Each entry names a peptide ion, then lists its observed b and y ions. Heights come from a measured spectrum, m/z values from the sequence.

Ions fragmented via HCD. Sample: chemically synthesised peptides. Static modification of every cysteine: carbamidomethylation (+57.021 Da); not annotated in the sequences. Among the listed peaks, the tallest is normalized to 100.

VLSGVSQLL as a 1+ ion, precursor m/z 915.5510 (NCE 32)
- '132.10','18' [y1]
- '213.16','43' [b2]
- '245.19','32' [y2]
- '300.19','19' [b3]
- '357.21','100' [b4]
- '373.24','12' [y3]
- '456.28','81' [b5]
- '460.28','13' [y4]
- '543.31','24' [b6]
- '559.34','3' [y5]
- '671.37','62' [b7]
- '703.40','9' [y7]
- '784.46','35' [b8]

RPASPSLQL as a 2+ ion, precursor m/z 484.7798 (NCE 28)
- '132.10','14' [y1]
- '254.16','2' [b2]
- '260.16','15' [y2]
- '298.66','5' [b6 2+]
- '325.20','3' [b3]
- '355.20','11' [b7 2+]
- '373.24','2' [y3]
- '412.23','15' [b4]
- '419.23','14' [b8 2+]
- '557.33','3' [y5]
- '596.32','91' [b6]
- '709.40','100' [b7]
- '837.46','34' [b8]

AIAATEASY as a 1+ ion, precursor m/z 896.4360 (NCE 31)
- '185.13','37' [b2]
- '256.17','100' [b3]
- '269.11','17' [y2]
- '327.20','35' [b4]
- '428.25','16' [b5]
- '557.29','21' [b6]
- '628.33','11' [b7]

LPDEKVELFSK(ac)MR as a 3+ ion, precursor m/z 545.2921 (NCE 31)
- '175.12','12' [y1]
- '211.14','5' [b2]
- '306.16','10' [y2]
- '355.69','5' [y5 2+]
- '406.21','13' [b7 2+]
- '476.26','14' [y3]
- '563.30','88' [y4]
- '590.33','12' [y9 2+]
- '654.85','17' [y10 2+]
- '710.37','75' [y5]
- '712.37','39' [y11 2+]
- '760.89','100' [y12 2+]
- '811.42','15' [b7]
- '823.45','30' [y6]
- '952.49','52' [y7]
- '1051.56','35' [y8]
- '1179.66','4' [y9]

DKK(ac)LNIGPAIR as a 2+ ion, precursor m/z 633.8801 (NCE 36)
- '175.12','19' [y1]
- '244.13','11' [b2]
- '288.20','3' [y2]
- '414.23','36' [b3]
- '456.29','14' [y4]
- '513.31','63' [y5]
- '527.32','13' [b4]
- '576.37','7' [y10 2+]
- '626.40','28' [y6]
- '641.36','3' [b5]
- '740.44','79' [y7]
- '754.45','3' [b6]
- '853.53','100' [y8]
- '1023.63','56' [y9]

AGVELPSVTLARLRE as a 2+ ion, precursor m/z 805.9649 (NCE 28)
- '148.06','3' [y1]
- '228.13','13' [b3]
- '304.16','5' [y2]
- '357.18','36' [b4]
- '417.25','6' [y3]
- '470.26','20' [b5]
- '571.34','46' [y10 2+]
- '627.88','100' [y11 2+]
- '644.38','2' [y5]
- '692.40','9' [y12 2+]
- '732.44','33' [b14 2+]
- '741.94','49' [y13 2+]
- '757.47','2' [y6]
- '770.45','4' [y14 2+]
- '858.52','5' [y7]
- '1141.67','34' [y10]
- '1254.75','3' [y11]

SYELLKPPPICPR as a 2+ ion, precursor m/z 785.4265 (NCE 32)
- '175.12','1' [y1]
- '251.10','15' [b2]
- '272.17','2' [y2]
- '370.20','2' [y6 2+]
- '380.15','37' [b3]
- '418.73','7' [y7 2+]
- '482.77','3' [y8 2+]
- '493.23','23' [b4]
- '606.31','4' [b5]
- '642.34','2' [y5]
- '739.39','9' [y6]
- '831.46','2' [b7]
- '836.44','100' [y7]
- '964.54','14' [y8]
- '1077.62','5' [y9]
- '1190.71','2' [y10]

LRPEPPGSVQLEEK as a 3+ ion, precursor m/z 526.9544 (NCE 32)
- '147.11','8' [y1]
- '248.65','5' [b4 2+]
- '270.19','15' [b2]
- '276.16','11' [y2]
- '297.17','29' [b5 2+]
- '345.70','5' [b6 2+]
- '367.25','4' [b3]
- '373.21','2' [y6 2+]
- '374.21','6' [b7 2+]
- '405.20','8' [y3]
- '417.73','8' [b8 2+]
- '467.26','1' [b9 2+]
- '493.76','11' [y9 2+]
- '496.29','100' [b4]
- '518.28','22' [y4]
- '531.29','2' [b10 2+]
- '542.29','16' [y10 2+]
- '593.34','40' [b5]
- '646.34','31' [y5]
- '745.41','12' [y6]
- '747.41','15' [b7]
- '832.44','13' [y7]
- '834.45','18' [b8]
- '889.46','34' [y8]
- '933.52','7' [b9]
- '986.52','28' [y9]
- '1061.57','2' [b10]